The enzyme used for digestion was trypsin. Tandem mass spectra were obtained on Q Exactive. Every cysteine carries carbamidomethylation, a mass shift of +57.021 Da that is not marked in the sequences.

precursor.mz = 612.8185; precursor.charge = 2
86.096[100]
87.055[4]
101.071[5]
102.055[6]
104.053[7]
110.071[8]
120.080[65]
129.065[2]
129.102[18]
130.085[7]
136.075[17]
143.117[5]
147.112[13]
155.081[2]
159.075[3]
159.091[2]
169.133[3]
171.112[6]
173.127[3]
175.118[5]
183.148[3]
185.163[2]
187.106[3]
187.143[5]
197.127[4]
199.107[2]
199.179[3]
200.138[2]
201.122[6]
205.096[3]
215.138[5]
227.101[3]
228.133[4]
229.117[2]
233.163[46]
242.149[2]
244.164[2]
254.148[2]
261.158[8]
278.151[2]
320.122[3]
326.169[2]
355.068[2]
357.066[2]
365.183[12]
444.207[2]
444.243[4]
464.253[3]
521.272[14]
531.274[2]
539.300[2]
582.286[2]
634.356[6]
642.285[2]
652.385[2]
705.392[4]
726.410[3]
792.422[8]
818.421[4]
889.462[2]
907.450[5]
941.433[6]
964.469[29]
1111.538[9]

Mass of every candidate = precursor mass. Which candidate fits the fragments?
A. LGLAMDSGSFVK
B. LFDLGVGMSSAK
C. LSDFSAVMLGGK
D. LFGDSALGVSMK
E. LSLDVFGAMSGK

D
Matched b and y ions stand at 4 for A, 4 for B, 5 for C, 12 for D and 3 for E.

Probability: 99%
Annotation:
y1: 147.112
y2: 278.151
y3: 365.183
y4: 464.253
y5: 521.272
y6: 634.356
y7: 705.392
y8: 792.422
y9: 907.450
y10: 964.469
y11: 1111.538
b2: 261.158
y1-H2O: 129.102
y1-NH3: 130.085
a2: 233.163
int LG-CO: 143.117
int SA: 159.075
int LG: 171.112
int VS: 187.106
int FG: 205.096
int ALG: 242.149
int FGD: 320.122
imm. L/I: 86.096
imm. M: 104.053
imm. F: 120.080